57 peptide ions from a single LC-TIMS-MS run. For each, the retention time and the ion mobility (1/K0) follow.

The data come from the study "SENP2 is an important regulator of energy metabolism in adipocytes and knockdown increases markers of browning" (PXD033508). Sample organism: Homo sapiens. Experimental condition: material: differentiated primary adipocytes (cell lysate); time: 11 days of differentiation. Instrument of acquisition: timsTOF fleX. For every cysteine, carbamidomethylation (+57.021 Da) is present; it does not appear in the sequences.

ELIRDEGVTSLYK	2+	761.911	27.4	1.006
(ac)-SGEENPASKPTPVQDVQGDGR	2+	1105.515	11.8	1.159
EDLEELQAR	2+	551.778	16.8	0.869
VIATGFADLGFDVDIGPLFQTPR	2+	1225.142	79.9	1.259
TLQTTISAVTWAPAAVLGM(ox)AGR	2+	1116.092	76.2	1.236
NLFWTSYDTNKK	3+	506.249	35.5	0.766
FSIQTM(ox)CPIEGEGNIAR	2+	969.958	33.6	1.105
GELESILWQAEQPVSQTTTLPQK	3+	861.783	63.8	0.930
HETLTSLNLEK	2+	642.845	19.3	0.922
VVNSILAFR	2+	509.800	40.9	0.818
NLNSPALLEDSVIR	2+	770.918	46.5	1.023
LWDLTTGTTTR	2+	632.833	35.7	0.916
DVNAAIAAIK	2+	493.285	30.0	0.837
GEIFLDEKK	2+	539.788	13.4	0.859
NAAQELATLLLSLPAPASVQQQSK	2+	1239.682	80.2	1.323
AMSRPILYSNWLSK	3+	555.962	44.6	0.776
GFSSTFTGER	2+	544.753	18.9	0.830
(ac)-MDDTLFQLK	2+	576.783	64.8	0.884
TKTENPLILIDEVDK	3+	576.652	51.2	0.766
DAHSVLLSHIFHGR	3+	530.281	35.0	0.793
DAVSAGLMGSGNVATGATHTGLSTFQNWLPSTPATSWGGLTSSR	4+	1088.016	77.3	1.083
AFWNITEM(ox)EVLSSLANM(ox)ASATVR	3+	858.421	79.7	1.058
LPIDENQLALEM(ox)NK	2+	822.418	31.7	1.027
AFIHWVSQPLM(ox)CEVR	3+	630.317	43.9	0.831
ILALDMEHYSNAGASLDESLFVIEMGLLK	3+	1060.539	80.2	1.119
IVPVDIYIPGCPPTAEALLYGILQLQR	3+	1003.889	80.7	1.158
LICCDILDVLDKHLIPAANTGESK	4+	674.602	72.0	0.872
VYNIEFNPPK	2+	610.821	33.6	0.895
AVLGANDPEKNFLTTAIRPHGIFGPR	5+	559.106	49.6	0.880
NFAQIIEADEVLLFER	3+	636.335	80.4	0.879
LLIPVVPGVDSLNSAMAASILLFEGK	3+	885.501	81.0	1.068
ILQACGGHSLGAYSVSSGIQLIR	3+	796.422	46.5	1.056
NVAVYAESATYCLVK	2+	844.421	44.3	1.050
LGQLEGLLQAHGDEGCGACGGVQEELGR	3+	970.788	45.4	1.035
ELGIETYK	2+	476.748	19.6	0.819
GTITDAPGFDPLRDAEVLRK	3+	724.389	44.5	0.922
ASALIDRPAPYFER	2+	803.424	29.9	1.054
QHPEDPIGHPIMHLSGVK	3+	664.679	20.8	0.871
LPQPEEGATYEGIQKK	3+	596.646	14.2	0.878
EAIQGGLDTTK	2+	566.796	7.0	0.868
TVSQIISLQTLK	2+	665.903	45.2	0.944
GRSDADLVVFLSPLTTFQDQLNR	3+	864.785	79.3	0.943
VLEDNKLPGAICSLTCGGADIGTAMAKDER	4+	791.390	51.4	1.038
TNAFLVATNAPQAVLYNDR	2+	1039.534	52.1	1.182
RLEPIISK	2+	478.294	7.9	0.802
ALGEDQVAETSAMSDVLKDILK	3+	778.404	78.7	1.024
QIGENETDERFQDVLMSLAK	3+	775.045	66.9	0.898
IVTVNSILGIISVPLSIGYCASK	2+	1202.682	80.7	1.283
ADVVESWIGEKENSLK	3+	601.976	43.2	0.832
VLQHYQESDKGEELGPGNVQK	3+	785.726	8.3	0.902
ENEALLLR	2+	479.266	23.9	0.809
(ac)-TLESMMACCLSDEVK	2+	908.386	75.7	1.128
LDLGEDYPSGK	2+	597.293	21.5	0.884
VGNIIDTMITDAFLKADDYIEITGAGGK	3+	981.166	80.6	1.022
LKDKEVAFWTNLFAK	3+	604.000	58.9	0.795
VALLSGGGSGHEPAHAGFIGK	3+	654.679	21.9	0.891
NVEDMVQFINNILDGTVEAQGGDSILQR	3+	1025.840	81.4	1.034